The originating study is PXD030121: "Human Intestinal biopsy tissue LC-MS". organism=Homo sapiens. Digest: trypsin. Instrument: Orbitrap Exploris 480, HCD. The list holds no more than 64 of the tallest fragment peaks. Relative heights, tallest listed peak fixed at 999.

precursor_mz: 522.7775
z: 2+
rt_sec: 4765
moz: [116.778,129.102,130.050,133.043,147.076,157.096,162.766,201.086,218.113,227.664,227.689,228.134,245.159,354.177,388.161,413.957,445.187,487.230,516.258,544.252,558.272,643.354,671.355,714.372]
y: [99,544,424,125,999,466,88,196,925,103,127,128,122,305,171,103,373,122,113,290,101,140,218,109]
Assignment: (+43.01)-LAC(+57.02)GVIGIAQ
Certainty: highly likely, 90%
Modifications: carbamylation on the N-terminus and carbamidomethylation on C3; Elemental formula: C44H77N13O14S; Theoretical neutral mass: 1043.5434 Da; Precursor mass error: -2.8 ppm; Share of listed intensity explained: 76%; Backbone bonds with an ion: 8 of 9; Taxon: Homo sapiens; Neutral mass: 1043.540 Da
Fragment annotation: a1 129.102; y1-NH3 130.050; imm. C(cam) 133.043; y1 147.076; b1 157.096; y2-NH3 201.086; y2 218.113; b2 228.134; b3 388.161; b4 445.187; a5 516.258; b5 544.252; b7 714.372